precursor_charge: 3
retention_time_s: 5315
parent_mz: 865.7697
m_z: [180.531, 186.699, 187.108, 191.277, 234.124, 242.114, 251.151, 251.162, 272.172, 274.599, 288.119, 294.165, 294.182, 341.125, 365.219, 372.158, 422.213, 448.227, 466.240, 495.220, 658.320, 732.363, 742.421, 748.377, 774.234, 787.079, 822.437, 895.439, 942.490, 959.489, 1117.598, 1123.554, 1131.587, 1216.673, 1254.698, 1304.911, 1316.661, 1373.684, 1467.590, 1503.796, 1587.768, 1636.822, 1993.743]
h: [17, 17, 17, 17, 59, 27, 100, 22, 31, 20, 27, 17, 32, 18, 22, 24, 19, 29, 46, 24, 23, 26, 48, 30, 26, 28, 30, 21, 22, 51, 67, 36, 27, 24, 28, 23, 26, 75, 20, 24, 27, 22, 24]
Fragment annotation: 251.151 b2+ | 1373.684 y14+ | 959.489 y8+ | 466.240 b5+ | 1123.554 b11+ | 294.182 y2+ | 822.437 y7+ | 748.377 b8+ | 448.227 b9++ | 1587.768 y16+ | 1131.587 y10+ | 1316.661 y13+ | 658.320 int. PANFLD | 1636.822 b18+ | 365.219 y3+ | 895.439 b9+
Likeliest peptide: LHGGTPANFLDVGGGATAHQVTEAFK (prob. 0.99)
PTMs: none | Formula: C115H175N33O36 | Monoisotopic mass: 2594.2877 Da | Mass error: -0.2 ppm | Explained intensity: 45% | Measured neutral mass: 2594.287 Da

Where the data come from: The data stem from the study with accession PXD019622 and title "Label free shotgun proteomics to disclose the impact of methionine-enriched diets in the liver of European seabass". Species of origin: Dicentrarchus labrax. Liver protein extracted in urea/thiourea/CHAPS, 2-D cleanup, SP3 preparation, Trypsin/LysC digestion; nanoLC on 50 cm C18 EASY-Spray column coupled to Q Exactive, positive DDA top-10 HCD; TOP3 precursor-intensity label-free quantification. Conditions of this sample: material: liver; time: 85 days of feeding. Proteins were cut into peptides with trypsin. MS used: Q Exactive.